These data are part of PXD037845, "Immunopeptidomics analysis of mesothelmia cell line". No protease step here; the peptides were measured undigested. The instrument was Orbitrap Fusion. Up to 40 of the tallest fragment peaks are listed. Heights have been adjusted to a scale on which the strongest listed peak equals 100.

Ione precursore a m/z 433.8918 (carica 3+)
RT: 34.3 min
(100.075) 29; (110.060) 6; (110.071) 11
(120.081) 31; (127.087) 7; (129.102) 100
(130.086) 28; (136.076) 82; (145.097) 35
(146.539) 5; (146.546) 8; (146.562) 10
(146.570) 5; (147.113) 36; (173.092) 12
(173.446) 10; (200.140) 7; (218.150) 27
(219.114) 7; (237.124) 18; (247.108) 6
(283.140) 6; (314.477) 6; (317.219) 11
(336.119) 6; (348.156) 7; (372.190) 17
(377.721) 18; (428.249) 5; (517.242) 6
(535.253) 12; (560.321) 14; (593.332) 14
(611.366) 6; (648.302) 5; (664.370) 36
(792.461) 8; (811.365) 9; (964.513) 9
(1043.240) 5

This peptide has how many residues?
Length: 12 residues.

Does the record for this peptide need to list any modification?
Modifications to report: none.

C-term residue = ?
K = lysine.

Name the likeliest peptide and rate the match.
ATYGDKAFEVAK (confidence 0.99)

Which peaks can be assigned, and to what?
m/z 120.081: imm. F
m/z 129.102: y1-H2O
m/z 130.086: y1-NH3
m/z 136.076: imm. Y
m/z 145.097: a2
m/z 147.113: y1
m/z 173.092: b2
m/z 200.140: y2-H2O
m/z 218.150: y2
m/z 219.114: internal AF
m/z 317.219: y3
m/z 336.119: internal YGD
m/z 348.156: internal AFE
m/z 372.190: internal GDKA
m/z 428.249: y4-H2O
m/z 593.332: y5
m/z 664.370: y6
m/z 792.461: y7
m/z 964.513: y9

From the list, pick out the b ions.
b2.

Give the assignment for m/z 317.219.
m/z: 317.219 | Ion: y3 | Description: the last 3 residues (VAK), charge 1+